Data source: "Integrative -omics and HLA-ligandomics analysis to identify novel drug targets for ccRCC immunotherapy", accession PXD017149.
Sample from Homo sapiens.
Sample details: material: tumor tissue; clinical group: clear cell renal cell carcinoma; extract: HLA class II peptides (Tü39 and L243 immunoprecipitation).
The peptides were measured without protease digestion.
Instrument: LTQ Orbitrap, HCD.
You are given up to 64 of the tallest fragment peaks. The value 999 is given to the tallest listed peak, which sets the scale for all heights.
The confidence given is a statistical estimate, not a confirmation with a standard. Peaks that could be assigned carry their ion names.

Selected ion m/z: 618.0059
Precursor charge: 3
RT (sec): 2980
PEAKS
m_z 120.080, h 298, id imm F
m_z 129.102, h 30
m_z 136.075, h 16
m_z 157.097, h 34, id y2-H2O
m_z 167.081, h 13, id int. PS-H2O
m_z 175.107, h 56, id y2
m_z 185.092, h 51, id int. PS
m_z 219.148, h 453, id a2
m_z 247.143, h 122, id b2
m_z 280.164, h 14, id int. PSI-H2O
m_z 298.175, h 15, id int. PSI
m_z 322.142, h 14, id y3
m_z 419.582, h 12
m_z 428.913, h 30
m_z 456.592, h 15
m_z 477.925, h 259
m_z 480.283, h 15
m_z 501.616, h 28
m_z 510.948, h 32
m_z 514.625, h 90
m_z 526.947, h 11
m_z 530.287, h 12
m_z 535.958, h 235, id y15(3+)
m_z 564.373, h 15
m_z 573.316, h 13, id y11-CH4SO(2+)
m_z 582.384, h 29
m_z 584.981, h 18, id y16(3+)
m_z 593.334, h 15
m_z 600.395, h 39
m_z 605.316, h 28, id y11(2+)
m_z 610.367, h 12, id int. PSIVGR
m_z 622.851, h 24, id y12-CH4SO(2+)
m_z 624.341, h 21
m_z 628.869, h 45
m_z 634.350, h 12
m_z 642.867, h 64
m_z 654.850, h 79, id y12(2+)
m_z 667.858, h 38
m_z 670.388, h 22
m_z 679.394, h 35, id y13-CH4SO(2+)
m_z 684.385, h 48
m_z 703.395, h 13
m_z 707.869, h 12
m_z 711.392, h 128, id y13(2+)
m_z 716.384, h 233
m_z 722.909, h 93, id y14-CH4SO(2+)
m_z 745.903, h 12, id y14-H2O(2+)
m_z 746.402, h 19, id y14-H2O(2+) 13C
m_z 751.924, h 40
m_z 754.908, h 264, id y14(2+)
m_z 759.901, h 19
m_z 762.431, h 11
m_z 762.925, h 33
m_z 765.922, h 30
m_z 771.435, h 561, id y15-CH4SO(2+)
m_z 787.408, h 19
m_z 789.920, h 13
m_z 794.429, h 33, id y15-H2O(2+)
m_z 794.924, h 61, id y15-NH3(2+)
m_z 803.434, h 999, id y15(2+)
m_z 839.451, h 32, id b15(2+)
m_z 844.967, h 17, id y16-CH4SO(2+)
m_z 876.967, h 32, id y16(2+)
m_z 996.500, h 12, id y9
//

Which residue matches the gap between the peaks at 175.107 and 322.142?
For a gap of 147.035, the match is methionine (M) with oxidation, with residue mass 147.035.

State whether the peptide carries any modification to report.
Yes, the peptide carries oxidation on M15.

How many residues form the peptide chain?
Residue count: 17.

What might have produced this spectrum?
VFPSIVGRPRHQGVM(ox)VG
ID confidence: 0.99